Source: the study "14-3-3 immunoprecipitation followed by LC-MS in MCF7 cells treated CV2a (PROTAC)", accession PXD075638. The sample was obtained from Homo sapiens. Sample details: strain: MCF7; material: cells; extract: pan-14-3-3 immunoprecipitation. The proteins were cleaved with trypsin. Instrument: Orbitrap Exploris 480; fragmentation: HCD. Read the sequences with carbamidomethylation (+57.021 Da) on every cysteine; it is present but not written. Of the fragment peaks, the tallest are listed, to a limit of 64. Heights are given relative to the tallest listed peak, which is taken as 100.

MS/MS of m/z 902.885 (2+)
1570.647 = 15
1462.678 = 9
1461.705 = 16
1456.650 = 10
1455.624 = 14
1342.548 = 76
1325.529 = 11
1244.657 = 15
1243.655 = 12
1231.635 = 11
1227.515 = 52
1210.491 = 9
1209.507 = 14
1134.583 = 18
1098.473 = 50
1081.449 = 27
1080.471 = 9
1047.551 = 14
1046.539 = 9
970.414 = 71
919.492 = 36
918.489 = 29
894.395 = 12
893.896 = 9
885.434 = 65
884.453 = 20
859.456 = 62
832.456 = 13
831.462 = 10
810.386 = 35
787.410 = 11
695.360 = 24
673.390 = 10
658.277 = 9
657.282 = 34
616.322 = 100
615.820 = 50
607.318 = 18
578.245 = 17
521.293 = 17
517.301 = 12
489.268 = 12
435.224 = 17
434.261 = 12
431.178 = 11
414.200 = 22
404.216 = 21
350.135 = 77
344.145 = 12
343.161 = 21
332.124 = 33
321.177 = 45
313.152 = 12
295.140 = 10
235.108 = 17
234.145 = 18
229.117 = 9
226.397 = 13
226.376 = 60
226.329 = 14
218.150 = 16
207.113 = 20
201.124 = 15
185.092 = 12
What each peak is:
  234.145 y2 +SK
  321.177 y3 +S
  434.261 y4 +L
  521.293 y5 +S
  695.360 y7 +SS
  810.386 y8 +D
  970.414 y9 +C
  1098.473 y10 +Q
  1227.515 y11 +E
  1342.548 y12 +D
  1455.624 y13 +L
  1570.647 y14 +D
  235.108 b2 +FS
  350.135 b3 +D
  578.245 b5 +LD
  1080.471 y10-H2O
  1081.449 y10-NH3
  1209.507 y11-H2O
  1210.491 y11-NH3
  332.124 b3-H2O
  207.113 a2
  201.124 internal SL
  229.117 internal DL
  344.145 internal DLD
  431.178 internal SDLD
Match: FSDLDEQCDSSSLSSK (near certain, 99%)
Modified residues: only the fixed ones; Formula: C72H113N19O33S; Monoisotopic mass: 1803.7469 Da; Bonds covered: 12 of 15; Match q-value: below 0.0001; Protein: Zinc finger protein 40 (HIVEP1, P15822)